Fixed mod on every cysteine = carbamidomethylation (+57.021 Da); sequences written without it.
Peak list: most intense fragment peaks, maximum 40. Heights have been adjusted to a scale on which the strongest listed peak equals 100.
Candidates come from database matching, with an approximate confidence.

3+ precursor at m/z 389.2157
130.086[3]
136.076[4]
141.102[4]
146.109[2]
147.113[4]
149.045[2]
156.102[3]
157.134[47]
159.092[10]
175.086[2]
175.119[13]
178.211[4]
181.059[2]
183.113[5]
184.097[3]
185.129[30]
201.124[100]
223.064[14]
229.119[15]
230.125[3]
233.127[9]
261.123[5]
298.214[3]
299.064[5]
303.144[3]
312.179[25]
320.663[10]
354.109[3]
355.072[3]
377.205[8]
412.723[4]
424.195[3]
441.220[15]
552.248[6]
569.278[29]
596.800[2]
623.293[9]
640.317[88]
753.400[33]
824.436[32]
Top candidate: DLIALAQEHR (confidence 99%)
Modified residues: none | Formula: C50H84N16O16 | Calculated monoisotopic mass: 1164.6251 Da | Backbone bonds with an ion: 8 of 9 | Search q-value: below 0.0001 | Organism: Trichoplusia ni | Measured neutral mass: 1164.625 Da
Ion assignments: a2 201.124 | y5 640.317 | int IA-28 157.134 | y6 753.400 | y7 824.436 | int IA 185.129 | y4 569.278 | y2 312.179 | b2 229.119 | y3 441.220 | y1 175.119 | y5^2 320.663 | y5-17 623.293 | y6^2 377.205 | y4-17 552.248 | y7^2 412.723 | y3-17 424.195 | int LIA 298.214

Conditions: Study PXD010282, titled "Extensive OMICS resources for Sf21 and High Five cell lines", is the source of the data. The study covers Spodoptera frugiperda and Trichoplusia ni. The sample: strain: High Five; material: cells; extract: tryptic peptides, high pH reversed-phase prefractionated; method: MaxQuant Andromeda peak list, HCD FTMS. Proteins were digested with trypsin. Peaks come from MaxQuant's processed lists, in which most multiply charged fragments are given as 1+.